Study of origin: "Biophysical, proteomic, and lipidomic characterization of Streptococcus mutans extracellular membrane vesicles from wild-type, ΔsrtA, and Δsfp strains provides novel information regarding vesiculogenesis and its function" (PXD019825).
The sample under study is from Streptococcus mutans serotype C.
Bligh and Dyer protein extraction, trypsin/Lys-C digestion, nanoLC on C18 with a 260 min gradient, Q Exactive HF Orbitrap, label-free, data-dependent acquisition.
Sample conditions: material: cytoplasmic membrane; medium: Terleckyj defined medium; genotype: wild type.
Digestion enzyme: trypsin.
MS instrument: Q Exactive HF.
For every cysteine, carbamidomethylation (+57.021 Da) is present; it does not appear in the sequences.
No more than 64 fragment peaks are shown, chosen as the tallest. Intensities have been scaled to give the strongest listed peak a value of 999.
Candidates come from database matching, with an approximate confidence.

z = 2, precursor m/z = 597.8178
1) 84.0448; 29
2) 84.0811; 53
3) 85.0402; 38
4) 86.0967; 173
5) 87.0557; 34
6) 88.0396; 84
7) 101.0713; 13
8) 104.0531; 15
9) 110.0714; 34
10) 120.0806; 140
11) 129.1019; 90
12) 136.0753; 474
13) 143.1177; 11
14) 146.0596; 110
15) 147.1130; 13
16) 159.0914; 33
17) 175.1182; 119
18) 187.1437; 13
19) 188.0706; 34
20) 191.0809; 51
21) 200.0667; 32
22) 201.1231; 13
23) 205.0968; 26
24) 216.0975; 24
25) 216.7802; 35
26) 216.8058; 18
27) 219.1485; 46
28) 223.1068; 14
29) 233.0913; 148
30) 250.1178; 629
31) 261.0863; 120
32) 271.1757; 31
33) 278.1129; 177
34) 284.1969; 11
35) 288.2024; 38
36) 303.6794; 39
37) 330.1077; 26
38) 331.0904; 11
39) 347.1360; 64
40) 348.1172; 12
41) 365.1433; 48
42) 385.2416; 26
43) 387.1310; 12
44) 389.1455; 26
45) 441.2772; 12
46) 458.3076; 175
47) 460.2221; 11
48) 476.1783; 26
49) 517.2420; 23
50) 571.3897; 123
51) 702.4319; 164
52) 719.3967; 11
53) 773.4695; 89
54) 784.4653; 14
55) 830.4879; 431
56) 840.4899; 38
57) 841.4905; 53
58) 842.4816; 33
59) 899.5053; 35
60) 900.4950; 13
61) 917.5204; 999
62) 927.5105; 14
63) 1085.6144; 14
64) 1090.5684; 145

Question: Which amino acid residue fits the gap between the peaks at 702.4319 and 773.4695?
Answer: Taking the difference yields 71.0376, in agreement with alanine (A), residue mass 71.0371.

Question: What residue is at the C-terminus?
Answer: The residue is arginine (R).

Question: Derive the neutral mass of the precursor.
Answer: 1193.621 Da, where the mass equals 2 times (m/z − 1.00728).

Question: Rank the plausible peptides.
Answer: NYSGAMIGILR
Estimated probability: 99%

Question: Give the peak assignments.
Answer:
y9 917.5204
a2 250.1178
immonium Y 136.0753
y8 830.4879
b2 278.1129
y4 458.3076
immonium L/I 86.0967
y6 702.4319
y5 571.3897
b2-NH3 261.0863
y1 175.1182
y7 773.4695
b3-H2O 347.1360
b3 365.1433
y2 288.2024
y9-H2O 899.5053
a1 87.0557
y2-NH3 271.1757
b5-NH3 476.1783
int SGA 216.0975
immonium M 104.0531
y9-NH3 900.4950
y4-NH3 441.2772
b3-NH3 348.1172
int IGI 284.1969

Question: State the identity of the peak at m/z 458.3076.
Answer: m/z 458.3076 represents y4, namely the last 4 residues (GILR), charge 1+.